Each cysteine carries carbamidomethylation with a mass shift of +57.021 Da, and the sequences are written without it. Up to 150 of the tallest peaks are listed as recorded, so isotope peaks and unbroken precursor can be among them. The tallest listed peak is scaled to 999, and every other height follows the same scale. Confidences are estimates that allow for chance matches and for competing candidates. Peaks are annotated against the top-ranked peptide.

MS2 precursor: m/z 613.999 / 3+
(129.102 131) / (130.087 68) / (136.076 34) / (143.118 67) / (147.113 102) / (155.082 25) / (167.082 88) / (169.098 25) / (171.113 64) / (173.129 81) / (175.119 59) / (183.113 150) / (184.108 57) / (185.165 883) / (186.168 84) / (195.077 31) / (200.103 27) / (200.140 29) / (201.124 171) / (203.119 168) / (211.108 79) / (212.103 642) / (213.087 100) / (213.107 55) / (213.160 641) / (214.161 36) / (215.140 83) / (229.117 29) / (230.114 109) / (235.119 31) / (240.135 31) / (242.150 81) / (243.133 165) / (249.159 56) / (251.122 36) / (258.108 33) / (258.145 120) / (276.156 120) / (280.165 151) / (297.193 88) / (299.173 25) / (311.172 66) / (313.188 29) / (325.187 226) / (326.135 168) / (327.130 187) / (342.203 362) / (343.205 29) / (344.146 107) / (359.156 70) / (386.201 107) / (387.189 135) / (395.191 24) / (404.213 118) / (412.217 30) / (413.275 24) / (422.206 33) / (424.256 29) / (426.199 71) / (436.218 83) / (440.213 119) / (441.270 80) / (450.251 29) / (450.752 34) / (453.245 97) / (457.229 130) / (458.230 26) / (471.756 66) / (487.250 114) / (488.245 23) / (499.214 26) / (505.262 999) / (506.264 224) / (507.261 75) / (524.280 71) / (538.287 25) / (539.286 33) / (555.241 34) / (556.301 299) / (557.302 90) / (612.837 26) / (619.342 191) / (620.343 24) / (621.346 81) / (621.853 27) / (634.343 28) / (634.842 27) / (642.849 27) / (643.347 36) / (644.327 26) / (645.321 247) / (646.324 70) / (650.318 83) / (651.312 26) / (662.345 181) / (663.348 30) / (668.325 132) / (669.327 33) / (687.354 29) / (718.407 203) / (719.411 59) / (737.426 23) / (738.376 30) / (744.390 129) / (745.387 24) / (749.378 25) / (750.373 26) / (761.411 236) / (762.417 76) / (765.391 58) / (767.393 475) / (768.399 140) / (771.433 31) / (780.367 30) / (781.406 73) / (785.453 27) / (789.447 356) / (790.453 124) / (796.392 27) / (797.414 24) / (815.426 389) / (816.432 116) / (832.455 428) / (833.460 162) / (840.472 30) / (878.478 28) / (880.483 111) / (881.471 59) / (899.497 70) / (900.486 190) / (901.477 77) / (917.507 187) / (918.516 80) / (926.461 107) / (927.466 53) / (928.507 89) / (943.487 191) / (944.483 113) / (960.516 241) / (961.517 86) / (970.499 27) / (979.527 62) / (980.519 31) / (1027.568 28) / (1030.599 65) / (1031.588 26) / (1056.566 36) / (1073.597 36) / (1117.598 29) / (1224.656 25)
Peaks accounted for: [(147.113, "y1"), (276.156, "y2"), (404.213, "y3"), (505.262, "y4"), (662.345, "y5"), (761.411, "y6"), (832.455, "y7"), (960.516, "y8"), (1073.597, "y9"), (642.849, "y11^2+"), (213.160, "b2"), (342.203, "b3"), (441.270, "b4"), (556.301, "b5"), (767.393, "b7"), (880.483, "b8"), (129.102, "y1-18"), (130.087, "y1-17"), (258.145, "y2-18"), (386.201, "y3-18"), (387.189, "y3-17"), (487.250, "y4-18"), (645.321, "y5-17"), (744.390, "y6-17"), (815.426, "y7-17"), (943.487, "y8-17"), (471.756, "y8-18^2+"), (1056.566, "y9-17"), (634.343, "y11-17^2+"), (538.287, "b5-18"), (749.378, "b7-18"), (750.373, "b7-17"), (185.165, "a2"), (413.275, "a4"), (143.118, "int. AV-28"), (171.113, "int. AV"), (184.108, "int. PN-28"), (200.103, "int. QA"), (201.124, "int. EV-28"), (211.108, "int. EV-18"), (212.103, "int. PN"), (213.087, "int. DP"), (215.140, "int. LE-28"), (229.117, "int. EV"), (230.114, "int. TQ"), (242.150, "int. IQ"), (243.133, "int. LE"), (258.108, "int. QE"), (299.173, "int. QAV"), (313.188, "int. IQA"), (325.187, "int. PNI"), (326.135, "int. EVD-18"), (327.130, "int. DPN"), (344.146, "int. EVD"), (359.156, "int. TQE"), (426.199, "int. VDPN"), (440.213, "int. DPNI"), (453.245, "int. PNIQ"), (457.229, "int. LEVD"), (524.280, "int. PNIQA"), (186.168, "a2 iso1"), (213.107, "int. PN iso1"), (214.161, "b2 iso1"), (343.205, "b3 iso1"), (458.230, "int. LEVD iso1"), (506.264, "y4 iso1"), (557.302, "b5 iso1"), (634.842, "y11-17^2+ iso1"), (643.347, "y11^2+ iso1"), (646.324, "y5-17 iso1"), (663.348, "y5 iso1"), (745.387, "y6-17 iso1"), (762.417, "y6 iso1"), (768.399, "b7 iso1"), (816.432, "y7-17 iso1"), (833.460, "y7 iso1"), (944.483, "y8-17 iso1"), (961.517, "y8 iso1")]
ID: VLEVDPNIQAVR(+0.98)TQEK (0.99)
Modified residues: citrullination on R12; Formula: C79H134N22O28; Calculated mass: 1838.9738 Da; Explained intensity: 72%; Cleavages seen: 13 of 15; Organism: Homo sapiens; Measured neutral mass: 1838.975 Da

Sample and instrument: The sample material stems from Homo sapiens. Conditions of this sample: material: colon mucosa biopsy (sigmoid); clinical group: ulcerative colitis (non-inflamed tissue); method: nanoLC C18, Q Exactive Plus, positive DDA, label-free. Spectra were acquired by HCD fragmentation.